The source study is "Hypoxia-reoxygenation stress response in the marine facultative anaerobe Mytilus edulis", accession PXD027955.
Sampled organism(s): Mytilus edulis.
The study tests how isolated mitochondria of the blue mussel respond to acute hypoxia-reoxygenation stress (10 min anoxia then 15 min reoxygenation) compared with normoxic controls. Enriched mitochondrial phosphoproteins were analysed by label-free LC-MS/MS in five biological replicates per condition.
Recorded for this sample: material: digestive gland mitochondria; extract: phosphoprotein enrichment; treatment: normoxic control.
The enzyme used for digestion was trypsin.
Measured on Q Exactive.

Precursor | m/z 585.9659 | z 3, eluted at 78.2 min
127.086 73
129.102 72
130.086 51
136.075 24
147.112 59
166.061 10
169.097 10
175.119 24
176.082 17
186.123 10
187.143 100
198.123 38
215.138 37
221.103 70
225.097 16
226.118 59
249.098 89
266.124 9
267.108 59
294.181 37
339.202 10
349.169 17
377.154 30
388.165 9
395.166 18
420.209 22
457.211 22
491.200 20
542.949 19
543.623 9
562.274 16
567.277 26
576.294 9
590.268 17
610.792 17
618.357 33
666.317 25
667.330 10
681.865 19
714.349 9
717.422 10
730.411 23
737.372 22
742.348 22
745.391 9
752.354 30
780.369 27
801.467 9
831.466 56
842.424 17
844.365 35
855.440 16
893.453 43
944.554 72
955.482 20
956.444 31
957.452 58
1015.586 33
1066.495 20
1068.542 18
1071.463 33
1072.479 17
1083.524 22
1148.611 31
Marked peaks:
y1 147.112
y2 294.181
y6 730.411
y9 1148.611
y12(2+) 745.391
y13(3+) 542.949
b2 267.108
b3 395.166
b10(2+) 610.792
y1-H2O 129.102
y1-NH3 130.086
b2-H2O 249.098
b3-H2O 377.154
b4-H2O 491.200
b5-H2O 590.268
Possible peptides:
#1 EHQNVFDRPPELFK | 0.99
Mods: none
Molecular formula: C80H118N22O23
Calculated monoisotopic mass: 1754.8740 Da
Precursor mass error: +1.1 ppm
Backbone bonds with an ion: 8 of 13
Source protein: CYP20A (MEDL_27626, A0A8S3RXN7)
Stretches of unproven order: N4-V5, F6-R8, E11-L12